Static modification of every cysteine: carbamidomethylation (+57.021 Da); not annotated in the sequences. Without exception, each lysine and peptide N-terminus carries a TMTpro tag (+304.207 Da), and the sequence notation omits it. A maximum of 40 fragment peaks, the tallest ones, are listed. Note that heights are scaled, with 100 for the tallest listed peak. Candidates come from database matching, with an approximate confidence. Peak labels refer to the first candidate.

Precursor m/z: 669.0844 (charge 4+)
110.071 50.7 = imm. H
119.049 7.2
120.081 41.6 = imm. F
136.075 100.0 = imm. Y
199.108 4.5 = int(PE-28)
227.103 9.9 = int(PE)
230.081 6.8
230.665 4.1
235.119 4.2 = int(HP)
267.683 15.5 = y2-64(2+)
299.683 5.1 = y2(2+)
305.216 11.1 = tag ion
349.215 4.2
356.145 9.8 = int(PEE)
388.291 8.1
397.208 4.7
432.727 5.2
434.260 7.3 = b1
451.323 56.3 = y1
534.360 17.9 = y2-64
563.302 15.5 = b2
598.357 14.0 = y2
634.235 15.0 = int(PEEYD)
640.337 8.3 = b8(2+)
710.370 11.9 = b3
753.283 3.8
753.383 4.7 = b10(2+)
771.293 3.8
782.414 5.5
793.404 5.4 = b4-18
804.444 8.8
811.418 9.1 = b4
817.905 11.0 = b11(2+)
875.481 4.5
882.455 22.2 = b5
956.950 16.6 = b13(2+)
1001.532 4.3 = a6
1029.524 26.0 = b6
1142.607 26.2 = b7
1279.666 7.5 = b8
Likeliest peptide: EEFTAFLHPEEYDYM[Oxidation]K
Confidence: confident, 99%
Molecular formula: C111[13C]14H179N21[15N]4O37S
Monoisotopic mass: 2672.2966 Da
Mass error: +4.5 ppm
Bonds covered: 13 of 15
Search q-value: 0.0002
Taxon: Homo sapiens
Neutral mass: 2672.308 Da

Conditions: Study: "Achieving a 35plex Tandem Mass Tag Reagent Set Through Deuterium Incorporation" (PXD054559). The origin of the sample is Homo sapiens. The sample: material: cells. The peptides come from proteins digested with trypsin. Fragmented using HCD.